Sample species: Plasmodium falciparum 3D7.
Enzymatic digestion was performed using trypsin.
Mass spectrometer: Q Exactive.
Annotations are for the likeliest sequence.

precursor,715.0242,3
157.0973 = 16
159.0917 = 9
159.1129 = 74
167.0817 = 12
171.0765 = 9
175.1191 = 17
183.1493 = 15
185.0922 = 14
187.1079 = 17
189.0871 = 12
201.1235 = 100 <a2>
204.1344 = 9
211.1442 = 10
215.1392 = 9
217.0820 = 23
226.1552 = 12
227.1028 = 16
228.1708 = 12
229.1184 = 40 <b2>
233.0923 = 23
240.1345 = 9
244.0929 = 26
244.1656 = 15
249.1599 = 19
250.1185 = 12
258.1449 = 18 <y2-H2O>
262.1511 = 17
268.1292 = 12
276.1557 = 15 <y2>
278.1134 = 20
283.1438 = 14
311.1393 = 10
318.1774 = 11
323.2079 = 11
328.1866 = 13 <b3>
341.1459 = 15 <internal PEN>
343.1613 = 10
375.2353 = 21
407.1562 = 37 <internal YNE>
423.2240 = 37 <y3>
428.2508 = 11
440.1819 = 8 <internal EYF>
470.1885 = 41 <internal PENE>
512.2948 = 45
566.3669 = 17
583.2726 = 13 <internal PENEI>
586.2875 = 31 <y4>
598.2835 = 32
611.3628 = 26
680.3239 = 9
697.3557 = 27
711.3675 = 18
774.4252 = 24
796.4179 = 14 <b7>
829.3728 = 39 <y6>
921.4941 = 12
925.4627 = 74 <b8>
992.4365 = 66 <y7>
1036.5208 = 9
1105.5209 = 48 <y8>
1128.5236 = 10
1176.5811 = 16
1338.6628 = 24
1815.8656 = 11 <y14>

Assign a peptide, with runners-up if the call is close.
DIVKPENEILYNEYFEK
Est. probability: 0.99

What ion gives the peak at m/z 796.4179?
The annotation at m/z 796.4179 is b7, which stands for the first 7 residues (DIVKPEN), charge 1+.